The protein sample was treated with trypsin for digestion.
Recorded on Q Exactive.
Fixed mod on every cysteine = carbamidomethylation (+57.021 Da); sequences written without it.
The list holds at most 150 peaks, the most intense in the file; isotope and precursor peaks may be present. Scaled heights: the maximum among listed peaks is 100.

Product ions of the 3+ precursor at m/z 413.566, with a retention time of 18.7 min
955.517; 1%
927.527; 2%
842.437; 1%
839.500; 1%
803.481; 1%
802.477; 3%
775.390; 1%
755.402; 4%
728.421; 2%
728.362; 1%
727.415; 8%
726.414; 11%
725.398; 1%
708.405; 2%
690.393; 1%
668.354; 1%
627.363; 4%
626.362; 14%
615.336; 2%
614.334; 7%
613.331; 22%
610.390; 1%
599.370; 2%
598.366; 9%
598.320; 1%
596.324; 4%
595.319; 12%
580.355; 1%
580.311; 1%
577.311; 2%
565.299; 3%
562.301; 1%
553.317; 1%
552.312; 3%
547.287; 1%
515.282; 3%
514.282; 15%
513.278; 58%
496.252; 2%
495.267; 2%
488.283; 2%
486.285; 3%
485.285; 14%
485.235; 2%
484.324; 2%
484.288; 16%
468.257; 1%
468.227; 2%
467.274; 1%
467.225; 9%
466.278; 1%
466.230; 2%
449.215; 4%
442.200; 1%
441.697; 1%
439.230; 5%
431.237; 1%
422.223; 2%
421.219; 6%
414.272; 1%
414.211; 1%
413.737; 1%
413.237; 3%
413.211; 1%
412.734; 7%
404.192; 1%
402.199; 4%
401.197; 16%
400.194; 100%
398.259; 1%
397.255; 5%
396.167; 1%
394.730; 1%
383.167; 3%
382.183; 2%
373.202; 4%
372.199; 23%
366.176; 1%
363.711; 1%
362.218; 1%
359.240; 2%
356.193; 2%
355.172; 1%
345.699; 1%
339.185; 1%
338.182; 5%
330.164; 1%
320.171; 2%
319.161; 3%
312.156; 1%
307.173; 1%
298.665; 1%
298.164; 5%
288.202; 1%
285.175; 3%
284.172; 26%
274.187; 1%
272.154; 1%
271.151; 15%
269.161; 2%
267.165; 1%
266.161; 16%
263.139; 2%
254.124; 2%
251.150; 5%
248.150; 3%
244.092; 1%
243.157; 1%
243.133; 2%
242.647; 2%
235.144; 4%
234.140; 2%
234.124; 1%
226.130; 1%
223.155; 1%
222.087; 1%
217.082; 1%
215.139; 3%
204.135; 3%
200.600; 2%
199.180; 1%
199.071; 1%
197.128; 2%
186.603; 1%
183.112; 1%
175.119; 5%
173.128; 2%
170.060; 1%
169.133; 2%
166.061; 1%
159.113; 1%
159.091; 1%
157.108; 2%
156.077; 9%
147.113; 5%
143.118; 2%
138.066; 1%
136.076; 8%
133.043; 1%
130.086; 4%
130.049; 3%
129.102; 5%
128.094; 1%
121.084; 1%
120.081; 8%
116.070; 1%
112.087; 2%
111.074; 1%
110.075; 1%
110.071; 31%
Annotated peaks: 147.113 y1+, 284.172 y2+, 397.255 y3+, 484.288 y4+, 242.647 y4++, 613.331 y5+, 726.414 y6+, 363.711 y6++, 839.500 y7+, 271.151 b2+, 400.194 b3+, 200.600 b3++, 513.278 b4+, 626.362 b5+, 755.402 b6+, 842.437 b7+, 955.517 b8+, 129.102 y1-H2O+, 130.086 y1-NH3+, 266.161 y2-H2O+, 466.278 y4-H2O+, 595.319 y5-H2O+, 298.164 y5-H2O++, 708.405 y6-H2O+, 254.124 b2-NH3+, 382.183 b3-H2O+, 383.167 b3-NH3+, 495.267 b4-H2O+, 496.252 b4-NH3+, 243.157 a2+, 372.199 a3+, 485.285 a4+, 598.366 a5+, 727.415 a6+, 927.527 a8+, 199.071 ES-H2O internal, 215.139 EL-CO internal, 217.082 ES internal, 223.155 LH-CO internal, 243.133 EL internal, 244.092 NE internal, 251.150 LH internal, 312.156 LES-H2O internal, 320.171 SLH-H2O internal, 330.164 LES internal, 338.182 SLH internal, 467.225 ESLH internal, 110.071 Imm-H, 112.087 Imm-R-NH3, 111.074 Imm-H 13C, 267.165 y2-H2O+ 13C, 272.154 b2+ 13C, 285.175 y2+ 13C, 298.665 y5-H2O++ 13C, 339.185 SLH internal 13C, 373.202 a3+ 13C, 398.259 y3+ 13C, 401.197 b3+ 13C, 402.199 b3+ 13C2, 468.227 ESLH internal 13C, 486.285 a4+ 13C, 514.282 b4+ 13C, 515.282 b4+ 13C2, 596.324 y5-H2O+ 13C, 599.370 a5+ 13C, 614.334 y5+ 13C, 615.336 y5+ 13C2, 627.363 b5+ 13C, 728.421 a6+ 13C
Top hit: RNELLESLHK
Posterior probability: 0.99
Not ruled out: -
PTMs: none | Elemental formula: C53H91N17O17 | Calculated monoisotopic mass: 1237.6779 Da | Share of listed intensity explained: 77% | Bonds covered: 8 of 9 | Measured neutral mass: 1237.676 Da | Stretches of unproven order: R1-N2